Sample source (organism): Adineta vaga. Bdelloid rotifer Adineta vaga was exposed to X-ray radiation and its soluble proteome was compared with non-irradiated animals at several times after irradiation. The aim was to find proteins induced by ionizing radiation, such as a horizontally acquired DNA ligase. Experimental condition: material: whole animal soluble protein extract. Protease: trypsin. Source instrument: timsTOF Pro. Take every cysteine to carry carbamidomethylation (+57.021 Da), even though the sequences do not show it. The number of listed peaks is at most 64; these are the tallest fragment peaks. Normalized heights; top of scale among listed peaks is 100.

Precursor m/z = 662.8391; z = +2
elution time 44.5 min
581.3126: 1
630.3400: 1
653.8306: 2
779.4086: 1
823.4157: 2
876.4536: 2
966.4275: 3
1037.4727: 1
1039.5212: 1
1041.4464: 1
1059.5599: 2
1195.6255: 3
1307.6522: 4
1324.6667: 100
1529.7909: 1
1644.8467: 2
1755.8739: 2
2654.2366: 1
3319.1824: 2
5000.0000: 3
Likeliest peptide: ERYPSFADALR, good
Modified residues: none
Theoretical neutral mass: 1323.6571 Da
Matched intensity: 83%
Backbone bonds with an ion: 6 of 10
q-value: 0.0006
Measured neutral mass: 1323.664 Da
Stretches of unproven order: S5-D8, L10-R11
Labelled peaks:
  653.83 prec-H2O++
  779.41 y7
  876.45 y8
  966.43 b8
  1037.47 b9
  1039.52 y9
  1195.63 y10
  1324.67 prec